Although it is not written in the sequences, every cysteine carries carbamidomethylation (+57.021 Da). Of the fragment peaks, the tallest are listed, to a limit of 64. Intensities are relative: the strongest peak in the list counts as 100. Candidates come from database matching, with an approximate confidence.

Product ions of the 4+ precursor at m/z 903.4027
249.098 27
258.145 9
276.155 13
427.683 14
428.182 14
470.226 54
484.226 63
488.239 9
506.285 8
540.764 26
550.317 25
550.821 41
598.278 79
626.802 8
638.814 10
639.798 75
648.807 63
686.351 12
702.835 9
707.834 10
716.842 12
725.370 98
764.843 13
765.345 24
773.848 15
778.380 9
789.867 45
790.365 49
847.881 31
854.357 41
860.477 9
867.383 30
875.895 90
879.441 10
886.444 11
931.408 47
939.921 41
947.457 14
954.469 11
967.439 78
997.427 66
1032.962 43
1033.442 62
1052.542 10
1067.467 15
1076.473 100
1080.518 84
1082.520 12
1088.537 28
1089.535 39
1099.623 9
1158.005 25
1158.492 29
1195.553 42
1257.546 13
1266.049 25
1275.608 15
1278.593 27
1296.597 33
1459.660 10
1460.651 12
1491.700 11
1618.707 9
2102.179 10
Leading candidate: [Gln->pyro-Glu]-QHYGRDNLLDTYSADQGDSSEGGTLARGEEEEK (near certain, 99%)
PTMs: cyclisation to pyroglutamate on the N-terminus
Elemental formula: C148H224N44O62
Calculated mass: 3609.5728 Da
Mass error: +2.5 ppm
Cleavages seen: 17 of 32
Taxon: Homo sapiens
Measured neutral mass: 3609.582 Da
Peaks accounted for: y2 = 276.16 | y8 = 947.46 | y12 = 1275.61 | y13^2+ = 702.84 | y14 = 1491.70 | y15^2+ = 789.87 | y17^2+ = 875.90 | y18^2+ = 939.92 | y19^2+ = 997.43 | y20^2+ = 1032.96 | y21^2+ = 1076.47 | y22^2+ = 1158.01 | y24^2+ = 1266.05 | b2 = 249.10 | b7 = 854.36 | b7^2+ = 427.68 | b8 = 967.44 | b8^2+ = 484.23 | b9 = 1080.52 | b9^2+ = 540.76 | b10 = 1195.55 | b10^2+ = 598.28 | b11 = 1296.60 | b11^2+ = 648.81 | b12 = 1459.66 | b13^2+ = 773.85 | y2-H2O = 258.15 | y17-NH3^2+ = 867.38 | y18-NH3^2+ = 931.41 | y21-H2O^2+ = 1067.47 | y24-NH3^2+ = 1257.55 | b11-H2O = 1278.59 | b11-H2O^2+ = 639.80 | b13-H2O^2+ = 764.84 | b13-NH3^2+ = 765.35 | b7^2+ isotope = 428.18 | y15^2+ isotope = 790.37 | b12 isotope = 1460.65

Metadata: The sample derives from Homo sapiens. The proteins were cleaved with trypsin. Fragmentation type: HCD.